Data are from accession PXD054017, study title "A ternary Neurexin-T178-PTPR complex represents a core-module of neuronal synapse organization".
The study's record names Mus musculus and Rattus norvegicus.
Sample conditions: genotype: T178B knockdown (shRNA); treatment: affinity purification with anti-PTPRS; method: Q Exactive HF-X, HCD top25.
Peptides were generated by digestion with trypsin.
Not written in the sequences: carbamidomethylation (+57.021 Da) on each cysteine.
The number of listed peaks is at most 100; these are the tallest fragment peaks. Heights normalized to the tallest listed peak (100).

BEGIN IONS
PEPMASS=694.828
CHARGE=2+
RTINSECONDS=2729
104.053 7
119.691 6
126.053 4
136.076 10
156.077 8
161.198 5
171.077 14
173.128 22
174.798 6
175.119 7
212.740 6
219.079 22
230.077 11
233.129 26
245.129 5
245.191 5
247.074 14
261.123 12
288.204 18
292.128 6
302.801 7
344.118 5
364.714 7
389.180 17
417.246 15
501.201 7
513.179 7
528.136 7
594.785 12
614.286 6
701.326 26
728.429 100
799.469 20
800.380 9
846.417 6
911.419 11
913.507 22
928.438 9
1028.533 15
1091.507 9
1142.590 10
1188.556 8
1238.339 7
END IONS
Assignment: DMNDNAPTIEIR, confident, 99%
PTMs: none | Share of listed intensity explained: 49% | Bond coverage: 8 of 11 | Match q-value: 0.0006 | Measured neutral mass: 1387.641 Da | Order not shown by the fragments: D1-M2, P7-I9
What each peak is: M immonium 104.053; y1 175.119; a2 219.079; int(ND) 230.077; b2 247.074; y2 288.204; int(NDN) 344.118; y6++ 364.714; y3 417.246; y6 728.429; y7 799.469; y8 913.507; y9 1028.533; y10 1142.590